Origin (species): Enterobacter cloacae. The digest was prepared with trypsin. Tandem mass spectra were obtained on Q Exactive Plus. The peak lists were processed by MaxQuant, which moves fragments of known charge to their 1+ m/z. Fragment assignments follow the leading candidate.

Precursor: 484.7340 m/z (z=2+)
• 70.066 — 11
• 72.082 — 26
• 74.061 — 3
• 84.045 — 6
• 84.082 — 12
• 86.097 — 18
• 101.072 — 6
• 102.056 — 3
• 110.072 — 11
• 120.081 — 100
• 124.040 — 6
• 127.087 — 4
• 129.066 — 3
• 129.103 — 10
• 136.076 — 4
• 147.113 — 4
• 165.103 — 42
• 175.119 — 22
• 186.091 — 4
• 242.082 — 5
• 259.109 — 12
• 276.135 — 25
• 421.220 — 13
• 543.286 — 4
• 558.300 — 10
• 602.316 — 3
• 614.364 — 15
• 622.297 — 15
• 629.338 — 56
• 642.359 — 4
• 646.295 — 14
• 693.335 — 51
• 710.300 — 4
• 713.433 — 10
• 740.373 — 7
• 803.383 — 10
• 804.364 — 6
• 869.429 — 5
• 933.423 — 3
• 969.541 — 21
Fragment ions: 175.119 (y1 +R), 421.220 (y3 +M(+15.99)V), 622.297 (y5 +SN), 693.335 (y6 +A), 276.135 (b2 +FQ), 558.300 (y5-CH4SO), 629.338 (y6-CH4SO), 803.383 (y7-H2O), 804.364 (y7-NH3), 259.109 (b2-NH3), 72.082 (imm(V)), 84.045 (imm(Q-NH3)), 101.072 (imm(Q)), 120.081 (imm(F))
Assignment: FQASNM(+15.99)VR
Confidence: 99%
Lower-ranked matches: -
Elemental formula: C40H65N13O13S
Calculated monoisotopic mass: 967.4546 Da
Precursor error: -1.1 ppm
Neutral mass: 967.453 Da
Stretches of unproven order: F1-Q2, S4-N5, M6-V7